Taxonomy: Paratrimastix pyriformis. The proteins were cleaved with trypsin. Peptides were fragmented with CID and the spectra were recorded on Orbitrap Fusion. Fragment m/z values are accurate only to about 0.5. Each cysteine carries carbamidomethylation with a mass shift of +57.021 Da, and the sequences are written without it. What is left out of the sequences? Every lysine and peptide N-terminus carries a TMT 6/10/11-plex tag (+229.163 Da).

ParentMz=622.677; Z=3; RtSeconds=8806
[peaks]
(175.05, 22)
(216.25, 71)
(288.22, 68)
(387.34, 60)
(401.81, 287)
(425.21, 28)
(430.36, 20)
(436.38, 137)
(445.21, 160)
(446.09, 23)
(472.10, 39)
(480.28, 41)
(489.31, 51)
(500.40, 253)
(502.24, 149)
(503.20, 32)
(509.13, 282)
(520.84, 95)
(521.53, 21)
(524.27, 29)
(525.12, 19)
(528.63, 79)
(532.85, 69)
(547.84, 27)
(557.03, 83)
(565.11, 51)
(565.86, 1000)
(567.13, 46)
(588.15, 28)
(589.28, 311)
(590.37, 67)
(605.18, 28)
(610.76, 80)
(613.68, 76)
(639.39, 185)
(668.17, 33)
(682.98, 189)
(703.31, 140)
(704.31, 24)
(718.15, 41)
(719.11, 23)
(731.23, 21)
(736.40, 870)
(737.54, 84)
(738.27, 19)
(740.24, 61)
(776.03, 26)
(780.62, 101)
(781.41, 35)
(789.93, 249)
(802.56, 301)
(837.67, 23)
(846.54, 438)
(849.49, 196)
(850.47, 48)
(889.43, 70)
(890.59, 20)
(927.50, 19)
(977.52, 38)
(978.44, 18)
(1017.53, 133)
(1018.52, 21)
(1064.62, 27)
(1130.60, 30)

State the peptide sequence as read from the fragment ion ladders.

A precursor at m/z 622.677 with charge 3+ means a neutral mass of 1865.009 Da.

y fragments, read from the C-terminus, starting with one water and one proton (19.018):
y1 175.05: +156.03 = R
y2 288.22: +113.17 = L/I
y3 387.34: +99.12 = V
y4 502.24: +114.90 = D
y5 589.28: +87.04 = S
y6 736.40: +147.12 = F
y7 849.49: +113.09 = L/I
y8 977.52: +128.03 = Q
y9 1064.62: +87.10 = S
From the final y ion to the whole peptide (MH+): 801.40 = an unresolved gap

b ladder, read from the N-terminal end, beginning with a proton (1.007):
b2 430.36: +429.35 = tentatively A + E, or L/I + S, or T + V, after taking off the terminal +229.16, order unknown
b 703.31: +272.95 = tentatively C(+57.02) + L/I, or S + W, order unknown
b 802.56: +99.25 = V
b 889.43: +86.87 = S
b 1017.53: +128.10 = Q
b 1130.60: +113.07 = L/I

These steps get as far as [429.35 Da][272.95 Da]VSQLFSDVLR, leaving the gaps open. Each L may be isoleucine.

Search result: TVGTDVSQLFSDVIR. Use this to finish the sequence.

Gap 429.35 -> [TMT6plex]-TV (429.279)
Gap 272.95 -> GTD (273.096)
The whole peptide comes to 1865.010 Da, against 1865.009 measured.

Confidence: 99%
Peak identities:
mz,ion
175.05,y1
288.22,y2
387.34,y3
502.24,y4
589.28,y5
736.40,y6
849.49,y7
425.21,y7++
977.52,y8
489.31,y8++
1064.62,y9
532.85,y9++
430.36,b2
703.31,b5
802.56,b6
401.81,b6++
889.43,b7
445.21,b7++
1017.53,b8
509.13,b8++
1130.60,b9
565.86,b9++
639.39,b10++
682.98,b11++
789.93,b13++
846.54,b14++
480.28,y8-H2O++
436.38,b7-H2O++
500.40,b8-H2O++
557.03,b9-H2O++
503.20,y4 13C
590.37,y5 13C
704.31,b5 13C
737.54,y6 13C
850.47,y7 13C
890.59,b7 13C
978.44,y8 13C
1018.52,b8 13C